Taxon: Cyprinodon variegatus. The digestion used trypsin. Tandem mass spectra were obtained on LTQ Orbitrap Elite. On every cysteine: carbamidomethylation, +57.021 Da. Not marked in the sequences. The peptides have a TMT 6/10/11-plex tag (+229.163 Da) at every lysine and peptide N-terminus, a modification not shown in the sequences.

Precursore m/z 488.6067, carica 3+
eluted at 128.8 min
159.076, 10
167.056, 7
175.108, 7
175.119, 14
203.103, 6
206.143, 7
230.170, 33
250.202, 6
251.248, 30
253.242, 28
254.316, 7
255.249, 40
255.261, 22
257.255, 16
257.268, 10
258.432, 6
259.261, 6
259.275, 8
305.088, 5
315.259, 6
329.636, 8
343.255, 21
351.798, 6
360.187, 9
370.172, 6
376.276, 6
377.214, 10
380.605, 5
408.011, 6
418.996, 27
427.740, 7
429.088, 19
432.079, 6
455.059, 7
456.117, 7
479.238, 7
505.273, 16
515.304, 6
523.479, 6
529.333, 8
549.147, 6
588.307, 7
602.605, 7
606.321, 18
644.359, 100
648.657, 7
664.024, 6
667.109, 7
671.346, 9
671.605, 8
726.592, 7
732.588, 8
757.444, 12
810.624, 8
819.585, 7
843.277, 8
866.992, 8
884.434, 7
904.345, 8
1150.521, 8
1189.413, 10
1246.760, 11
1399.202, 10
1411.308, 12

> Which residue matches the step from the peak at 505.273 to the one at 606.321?
Observed difference: 101.048. Matching residue: threonine (T). Residue mass: 101.048.

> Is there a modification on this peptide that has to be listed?
Nope.

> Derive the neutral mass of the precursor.
From (m/z − 1.00728) × 3 we get 1462.798 Da.

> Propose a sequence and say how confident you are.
{"LWDLTTGATTR": "99%"}

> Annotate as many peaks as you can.
175.119: y1; 230.170: cleaved tag; 315.259: a1; 343.255: b1; 360.187: y3-NH3; 377.214: y3; 505.273: y5; 529.333: b2; 588.307: y6-H2O; 606.321: y6; 644.359: b3; 757.444: b4

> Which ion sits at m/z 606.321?
m/z 606.321 represents y6, namely the last 6 residues (TGATTR), charge 1+.

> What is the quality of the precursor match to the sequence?
Computed m/z 488.6067, giving 0.0 ppm error.

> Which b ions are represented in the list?
b1, b2, b3 and b4.